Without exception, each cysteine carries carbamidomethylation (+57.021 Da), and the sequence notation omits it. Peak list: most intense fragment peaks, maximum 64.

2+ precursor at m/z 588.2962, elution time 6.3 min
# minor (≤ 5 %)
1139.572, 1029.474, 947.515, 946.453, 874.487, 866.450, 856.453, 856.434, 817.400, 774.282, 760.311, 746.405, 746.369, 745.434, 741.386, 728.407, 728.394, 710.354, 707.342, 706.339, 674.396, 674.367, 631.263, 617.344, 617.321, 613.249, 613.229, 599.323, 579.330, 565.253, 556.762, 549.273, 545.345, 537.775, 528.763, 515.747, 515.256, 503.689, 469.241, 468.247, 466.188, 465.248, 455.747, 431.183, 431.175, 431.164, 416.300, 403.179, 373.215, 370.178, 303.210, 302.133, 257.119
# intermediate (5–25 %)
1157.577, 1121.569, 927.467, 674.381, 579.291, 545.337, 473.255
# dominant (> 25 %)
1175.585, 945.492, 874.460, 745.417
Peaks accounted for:
* 303.210 = y2 +RK
* 416.300 = y3 +L
* 545.337 = y4 +E
* 674.381 = y5 +E
* 745.417 = y6 +A
* 373.215 = y6++
* 874.460 = y7 +E
* 945.492 = y8 +A
* 473.255 = y8++
* 537.775 = y9++ +E
* 302.133 = b3 +TEA
* 431.175 = b4 +E
* 631.263 = b6 +AE
* 760.311 = b7 +E
* 1029.474 = b9 +LR
* 515.256 = b9++
* 728.394 = y6-NH3
* 856.453 = y7-H2O
* 528.763 = y9-H2O++
* 613.249 = b6-H2O
* 403.179 = a4
* 579.291 = precursor-H2O++
* 1175.585 = precursor
Suggested sequence: TEAEAEELRK (99%)
Mods: none
Theoretical neutral mass: 1174.5830 Da
Bond coverage: 9 of 9
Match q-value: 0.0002
From protein: Sec-independent protein translocase protein TatA (tatA, Q9A6T0)
Protein positions: 64-73
Taxon: Caulobacter vibrioides
Observed mass: 1174.578 Da
Order not fixed by the main ion series: none

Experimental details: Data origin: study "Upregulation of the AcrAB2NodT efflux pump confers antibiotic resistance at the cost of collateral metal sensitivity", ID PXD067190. The sample analysed here came from Caulobacter vibrioides. Sample conditions: material: whole cells (total protein fraction). The protease here was trypsin. The mass spectrometer was timsTOF Pro.